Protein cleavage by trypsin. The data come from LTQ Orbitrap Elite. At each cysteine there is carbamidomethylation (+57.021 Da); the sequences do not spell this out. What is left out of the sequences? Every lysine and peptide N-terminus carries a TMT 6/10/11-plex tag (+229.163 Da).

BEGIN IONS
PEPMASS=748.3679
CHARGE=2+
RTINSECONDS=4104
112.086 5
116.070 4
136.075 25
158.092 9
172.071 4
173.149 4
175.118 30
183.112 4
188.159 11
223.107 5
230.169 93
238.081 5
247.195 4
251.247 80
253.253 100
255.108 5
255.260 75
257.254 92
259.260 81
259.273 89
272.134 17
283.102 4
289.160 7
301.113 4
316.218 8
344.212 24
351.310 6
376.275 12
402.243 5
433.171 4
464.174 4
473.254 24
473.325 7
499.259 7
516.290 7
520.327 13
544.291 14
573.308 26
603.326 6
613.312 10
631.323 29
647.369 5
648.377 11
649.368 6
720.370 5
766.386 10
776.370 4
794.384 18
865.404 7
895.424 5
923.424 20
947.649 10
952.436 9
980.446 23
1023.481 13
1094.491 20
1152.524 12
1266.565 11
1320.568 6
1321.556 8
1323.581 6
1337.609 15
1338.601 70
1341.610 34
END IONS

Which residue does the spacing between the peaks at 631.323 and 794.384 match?
The observed gap, 163.061, agrees with the residue mass of tyrosine (Y), 163.063.

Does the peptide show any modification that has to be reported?
Negative.

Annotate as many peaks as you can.
y1 +R 175.118, y2 +N 289.160, y3 +I 402.243, y4 +N 516.290, y5 +G 573.308, y7 +YE 865.404, y8 +S 952.436, y9 +A 1023.481, y10 +E 1152.524, b1 +N 344.212, b2 +E 473.254, b3 +A 544.291, b4 +S 631.323, b5 +Y 794.384, b6 +E 923.424, b7 +G 980.446, b8 +N 1094.491, y1-NH3 158.092, y2-NH3 272.134, y4-NH3 499.259, b4-H2O 613.312, b5-H2O 776.370, a1 316.218, a4 603.326, a5 766.386, int(EGN-H2O) 283.102, int(EGN) 301.113, int(YEGN) 464.174, imm R-NH3 112.086, imm Y 136.075, cleaved tag 230.169

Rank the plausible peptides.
{"NEASYEGNINR": "99%"}

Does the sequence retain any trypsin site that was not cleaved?
Zero missed sites.

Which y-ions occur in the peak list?
y1, y2, y3, y4, y5, y7, y8, y9 and y10.

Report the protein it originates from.
Cadherin EGF LAG seven-pass G-type receptor 1 (MGAL_10B058960, A0A8B6F1B6), residues 2709 to 2719.